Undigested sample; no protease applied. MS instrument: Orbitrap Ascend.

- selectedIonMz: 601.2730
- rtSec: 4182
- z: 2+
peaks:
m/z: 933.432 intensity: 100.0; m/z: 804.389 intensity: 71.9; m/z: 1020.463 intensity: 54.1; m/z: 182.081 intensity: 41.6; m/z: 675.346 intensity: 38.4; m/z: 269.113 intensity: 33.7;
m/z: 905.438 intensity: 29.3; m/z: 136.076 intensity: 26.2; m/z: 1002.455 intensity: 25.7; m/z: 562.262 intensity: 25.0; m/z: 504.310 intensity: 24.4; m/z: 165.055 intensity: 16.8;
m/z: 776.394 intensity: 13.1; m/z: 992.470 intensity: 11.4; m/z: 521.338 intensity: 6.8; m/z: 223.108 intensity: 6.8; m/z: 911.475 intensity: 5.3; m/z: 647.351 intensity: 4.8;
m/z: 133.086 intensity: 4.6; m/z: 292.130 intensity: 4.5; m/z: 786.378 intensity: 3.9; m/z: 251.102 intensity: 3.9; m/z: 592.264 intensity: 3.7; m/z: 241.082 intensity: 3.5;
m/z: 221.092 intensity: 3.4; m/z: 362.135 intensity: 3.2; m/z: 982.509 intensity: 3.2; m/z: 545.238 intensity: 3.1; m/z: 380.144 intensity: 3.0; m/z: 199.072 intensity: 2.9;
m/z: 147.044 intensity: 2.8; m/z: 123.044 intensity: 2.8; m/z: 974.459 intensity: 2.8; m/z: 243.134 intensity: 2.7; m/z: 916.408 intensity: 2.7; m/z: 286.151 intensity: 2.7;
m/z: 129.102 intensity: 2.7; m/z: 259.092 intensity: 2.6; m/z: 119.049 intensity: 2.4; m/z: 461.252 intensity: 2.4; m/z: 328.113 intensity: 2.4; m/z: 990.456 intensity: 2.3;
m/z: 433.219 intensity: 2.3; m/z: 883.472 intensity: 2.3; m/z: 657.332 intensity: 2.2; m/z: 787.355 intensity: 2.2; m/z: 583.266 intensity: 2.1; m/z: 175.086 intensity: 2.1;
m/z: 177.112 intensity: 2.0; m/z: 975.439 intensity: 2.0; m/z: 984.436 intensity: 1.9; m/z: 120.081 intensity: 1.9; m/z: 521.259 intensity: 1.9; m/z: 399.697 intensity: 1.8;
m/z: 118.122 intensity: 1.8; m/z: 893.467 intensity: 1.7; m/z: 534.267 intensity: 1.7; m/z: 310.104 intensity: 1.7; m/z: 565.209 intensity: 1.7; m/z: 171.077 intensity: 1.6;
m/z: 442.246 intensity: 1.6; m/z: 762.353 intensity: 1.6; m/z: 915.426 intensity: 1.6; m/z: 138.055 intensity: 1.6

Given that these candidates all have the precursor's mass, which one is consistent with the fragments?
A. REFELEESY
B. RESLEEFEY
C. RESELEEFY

Best fit: A

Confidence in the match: 99%
Fragment matches: 120.08 (immonium F), 136.08 (immonium Y), 182.08 (y1+), 241.08 (int. EE-H2O), 243.13 (int. EL), 251.10 (y2-H2O+), 259.09 (int. EE), 269.11 (y2+), 286.15 (b2+), 380.14 (y3-H2O+), 433.22 (b3+), 534.27 (a4+), 545.24 (b4-NH3+), 562.26 (b4+), 592.26 (p-H2O++), 647.35 (a5+), 657.33 (b5-H2O+), 675.35 (b5+), 776.39 (a6+), 786.38 (b6-H2O+), 787.36 (b6-NH3+), 804.39 (b6+), 905.44 (a7+), 915.43 (b7-H2O+), 933.43 (b7+), 992.47 (a8+), 1002.46 (b8-H2O+), 1020.46 (b8+)